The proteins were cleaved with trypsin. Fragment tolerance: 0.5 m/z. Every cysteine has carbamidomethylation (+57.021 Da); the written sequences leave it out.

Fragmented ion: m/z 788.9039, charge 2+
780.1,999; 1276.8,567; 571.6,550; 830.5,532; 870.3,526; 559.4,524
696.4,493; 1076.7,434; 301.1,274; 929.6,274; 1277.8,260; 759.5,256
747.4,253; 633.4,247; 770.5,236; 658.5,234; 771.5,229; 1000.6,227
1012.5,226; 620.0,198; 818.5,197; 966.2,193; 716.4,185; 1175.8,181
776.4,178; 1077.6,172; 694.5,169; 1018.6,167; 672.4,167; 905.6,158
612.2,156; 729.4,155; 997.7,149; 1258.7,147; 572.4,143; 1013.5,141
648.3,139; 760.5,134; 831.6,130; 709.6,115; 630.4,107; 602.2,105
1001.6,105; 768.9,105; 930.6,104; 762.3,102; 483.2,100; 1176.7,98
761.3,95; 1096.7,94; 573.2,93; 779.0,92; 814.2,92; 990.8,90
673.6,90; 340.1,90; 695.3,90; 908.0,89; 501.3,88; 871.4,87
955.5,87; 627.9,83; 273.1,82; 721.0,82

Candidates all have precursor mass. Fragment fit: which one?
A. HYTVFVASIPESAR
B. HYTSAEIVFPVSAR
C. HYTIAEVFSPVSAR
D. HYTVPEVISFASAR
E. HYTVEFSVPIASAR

Select A (HYTVFVASIPESAR).

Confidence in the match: 0.99
Marked peaks: a2 at 273.1 | b2 at 301.1 | b4 at 501.3 | y5 at 559.4 | b5 at 648.3 | y6 at 672.4 | y6+i at 673.6 | b6-18 at 729.4 | b6 at 747.4 | y7 at 759.5 | y7+i at 760.5 | prec-18(2+) at 780.1 | b7 at 818.5 | y8 at 830.5 | y8+i at 831.6 | b8 at 905.6 | y9 at 929.6 | y9+i at 930.6 | b9-18 at 1000.6 | b9-18+i at 1001.6 | b9 at 1018.6 | y10 at 1076.7 | y10+i at 1077.6 | y11 at 1175.8 | y11+i at 1176.7 | y12 at 1276.8 | y12+i at 1277.8